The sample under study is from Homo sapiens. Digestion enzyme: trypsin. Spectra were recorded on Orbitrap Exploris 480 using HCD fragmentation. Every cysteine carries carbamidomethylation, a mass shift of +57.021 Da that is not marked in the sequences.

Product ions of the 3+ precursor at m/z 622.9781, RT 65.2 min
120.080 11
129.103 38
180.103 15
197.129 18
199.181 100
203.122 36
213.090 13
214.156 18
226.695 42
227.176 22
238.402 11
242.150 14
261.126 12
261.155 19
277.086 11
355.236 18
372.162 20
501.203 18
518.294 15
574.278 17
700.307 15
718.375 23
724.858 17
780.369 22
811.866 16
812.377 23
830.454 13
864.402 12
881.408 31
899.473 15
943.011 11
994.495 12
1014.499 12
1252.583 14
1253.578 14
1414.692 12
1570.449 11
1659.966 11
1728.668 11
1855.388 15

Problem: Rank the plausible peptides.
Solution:
- LIQLM(+15.99)EEIM(+31.99)AEKENK (90%)

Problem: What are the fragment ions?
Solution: y_1-H2O at 129.103, a_2 at 199.181, b_2 at 227.176, y_2 at 261.155, b_3 at 355.236, y_4 at 518.294, y_11++ at 700.307, y_6 at 718.375, y_13-H2O++ at 811.866, y_13-NH3++ at 812.377, y_7 at 881.408, y_8 at 994.495, y_10 at 1252.583, y_10 isotope at 1253.578